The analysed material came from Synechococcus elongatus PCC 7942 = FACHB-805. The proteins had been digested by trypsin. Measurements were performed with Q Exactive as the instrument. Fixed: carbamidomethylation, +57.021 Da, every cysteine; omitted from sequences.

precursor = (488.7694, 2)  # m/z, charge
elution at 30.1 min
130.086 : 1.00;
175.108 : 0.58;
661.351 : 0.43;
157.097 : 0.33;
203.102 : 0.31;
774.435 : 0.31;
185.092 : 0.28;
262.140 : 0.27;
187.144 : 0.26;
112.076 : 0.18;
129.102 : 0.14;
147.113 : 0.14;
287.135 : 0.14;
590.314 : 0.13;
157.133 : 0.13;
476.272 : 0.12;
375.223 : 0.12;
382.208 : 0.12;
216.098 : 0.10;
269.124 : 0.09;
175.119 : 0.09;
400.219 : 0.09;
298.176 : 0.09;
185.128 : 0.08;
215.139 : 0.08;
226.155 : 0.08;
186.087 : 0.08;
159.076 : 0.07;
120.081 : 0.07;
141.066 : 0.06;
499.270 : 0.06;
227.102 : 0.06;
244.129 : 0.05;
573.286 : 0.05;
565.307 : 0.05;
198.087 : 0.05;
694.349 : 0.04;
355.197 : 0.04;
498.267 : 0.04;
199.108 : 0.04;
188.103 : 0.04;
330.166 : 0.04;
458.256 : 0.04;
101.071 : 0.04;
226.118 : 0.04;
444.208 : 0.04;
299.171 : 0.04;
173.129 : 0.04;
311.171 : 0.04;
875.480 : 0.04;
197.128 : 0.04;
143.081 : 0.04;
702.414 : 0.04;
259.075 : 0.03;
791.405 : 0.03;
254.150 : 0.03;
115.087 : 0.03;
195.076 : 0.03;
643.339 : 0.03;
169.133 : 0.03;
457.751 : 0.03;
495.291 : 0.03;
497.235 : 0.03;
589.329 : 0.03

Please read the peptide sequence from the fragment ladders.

Precursor neutral mass is 975.524 Da (m/z 488.7694, charge state 2+).

Start at 19.018 (water plus a proton) and follow the y series from the C-terminus:
y1 147.113: +128.095 = K
y2 262.140: +115.027 = D
y3 375.223: +113.083 = L/I
y4 476.272: +101.049 = T
y5 590.314: +114.042 = N
y6 661.351: +71.037 = A
y7 774.435: +113.084 = L/I
y8 875.480: +101.045 = T
Beyond the last y ion, up to the whole peptide (MH+): 101.05 = T

The matched peptide is TTLANTLDK, calculated mass 975.524 Da. These steps cannot tell L from I.

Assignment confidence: almost certain, 99%
Fragment ions: 147.113 [y1 +K]; 262.140 [y2 +D]; 375.223 [y3 +L]; 476.272 [y4 +T]; 590.314 [y5 +N]; 661.351 [y6 +A]; 774.435 [y7 +L]; 875.480 [y8 +T]; 203.102 [b2 +TT]; 129.102 [y1-18]; 130.086 [y1-17]; 244.129 [y2-18]; 458.256 [y4-18]; 573.286 [y5-17]; 643.339 [y6-18]; 185.092 [b2-18]; 298.176 [b3-18]; 175.108 [a2]; 157.133 [internal LA-28]; 185.128 [internal LA]; 186.087 [internal AN]; 187.144 [internal TL-28]; 188.103 [internal NT-28]; 197.128 [internal TL-18]; 198.087 [internal NT-18]; 215.139 [internal TL]; 216.098 [internal NT]; 269.124 [internal ANT-18]; 287.135 [internal ANT]; 299.171 [internal LAN]; 330.166 [internal TLD]; 400.219 [internal TLAN]; 444.208 [internal NTLD]